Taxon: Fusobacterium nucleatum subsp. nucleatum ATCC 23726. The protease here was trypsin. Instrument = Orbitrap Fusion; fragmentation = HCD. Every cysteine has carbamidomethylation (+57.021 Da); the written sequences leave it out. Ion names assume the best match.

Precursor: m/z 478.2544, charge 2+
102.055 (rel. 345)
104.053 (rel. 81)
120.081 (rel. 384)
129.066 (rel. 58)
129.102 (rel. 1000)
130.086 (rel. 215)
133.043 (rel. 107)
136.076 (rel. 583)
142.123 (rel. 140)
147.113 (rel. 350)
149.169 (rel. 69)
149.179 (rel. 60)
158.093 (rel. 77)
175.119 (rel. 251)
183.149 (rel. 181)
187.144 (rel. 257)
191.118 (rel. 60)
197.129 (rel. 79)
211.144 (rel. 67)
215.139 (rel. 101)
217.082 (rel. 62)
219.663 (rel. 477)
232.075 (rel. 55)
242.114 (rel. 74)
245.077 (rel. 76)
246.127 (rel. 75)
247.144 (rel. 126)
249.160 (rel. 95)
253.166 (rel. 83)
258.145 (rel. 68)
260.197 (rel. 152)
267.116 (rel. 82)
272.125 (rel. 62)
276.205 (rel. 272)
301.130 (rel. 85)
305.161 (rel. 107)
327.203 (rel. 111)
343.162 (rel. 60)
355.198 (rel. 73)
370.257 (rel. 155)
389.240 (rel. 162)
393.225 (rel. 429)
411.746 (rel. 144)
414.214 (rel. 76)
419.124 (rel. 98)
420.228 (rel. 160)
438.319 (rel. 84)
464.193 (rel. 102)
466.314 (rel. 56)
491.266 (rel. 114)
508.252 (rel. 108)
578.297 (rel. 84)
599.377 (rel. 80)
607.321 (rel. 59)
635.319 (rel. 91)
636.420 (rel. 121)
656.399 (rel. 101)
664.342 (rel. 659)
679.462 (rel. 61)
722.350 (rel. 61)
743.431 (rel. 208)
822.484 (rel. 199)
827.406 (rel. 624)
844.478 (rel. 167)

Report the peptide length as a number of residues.
8 amino acid residues.

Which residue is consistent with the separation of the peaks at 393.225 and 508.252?
The gap equals 115.027 and corresponds to aspartate (D), which has a residue mass of 115.027.

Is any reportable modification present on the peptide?
The answer is no.

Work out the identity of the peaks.
120.081,imm(F)
136.076,imm(Y)
158.093,y1-NH3
175.119,y1
272.125,int(GVD)
305.161,y2-NH3
343.162,int(GVDA)
393.225,y3
508.252,y4
607.321,y5
664.342,y6
827.406,y7

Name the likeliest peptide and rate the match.
KYGVDAFR - confident

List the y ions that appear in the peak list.
y1, y3, y4, y5, y6 and y7.

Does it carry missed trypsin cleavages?
It contains 1, located after K1.

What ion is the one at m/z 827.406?
It is y7 at m/z 827.406: the last 7 residues (YGVDAFR), charge 1+.

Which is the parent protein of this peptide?
Methionine--tRNA ligase (metG, Q8RE57), residues 315 to 322.